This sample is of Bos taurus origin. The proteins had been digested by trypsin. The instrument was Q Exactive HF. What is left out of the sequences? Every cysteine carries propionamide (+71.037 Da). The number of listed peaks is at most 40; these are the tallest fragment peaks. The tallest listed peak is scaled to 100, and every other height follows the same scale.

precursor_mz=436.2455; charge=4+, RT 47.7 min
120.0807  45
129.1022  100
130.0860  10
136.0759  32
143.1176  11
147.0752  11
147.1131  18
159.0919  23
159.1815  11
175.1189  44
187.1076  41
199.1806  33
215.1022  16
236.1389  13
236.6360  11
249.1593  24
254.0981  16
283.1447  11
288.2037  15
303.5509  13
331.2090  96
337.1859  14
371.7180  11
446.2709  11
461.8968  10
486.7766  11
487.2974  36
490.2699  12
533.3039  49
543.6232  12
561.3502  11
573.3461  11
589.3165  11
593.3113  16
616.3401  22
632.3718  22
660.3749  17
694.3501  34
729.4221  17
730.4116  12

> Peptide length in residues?
The peptide has 15 residues.

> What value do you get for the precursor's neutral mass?
The expression (m/z − 1.00728) × 4 evaluates to 1740.953 Da.

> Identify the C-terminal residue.
Residue: arginine (R).

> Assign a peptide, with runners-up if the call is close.
LLKNDWDKLEGVGVR
Conf.: confident, 99%

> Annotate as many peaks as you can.
m/z 175.1189: y1
m/z 331.2090: y3
m/z 487.2974: y5
m/z 616.3401: y6
m/z 729.4221: y7
m/z 486.7766: y9++
m/z 694.3501: y12++
m/z 543.6232: y14+++
m/z 490.2699: b13+++
m/z 199.1806: a2
m/z 159.0919: immonium W

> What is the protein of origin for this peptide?
Podocalyxin (PODXL, F1MLI8), residues 375 to 389.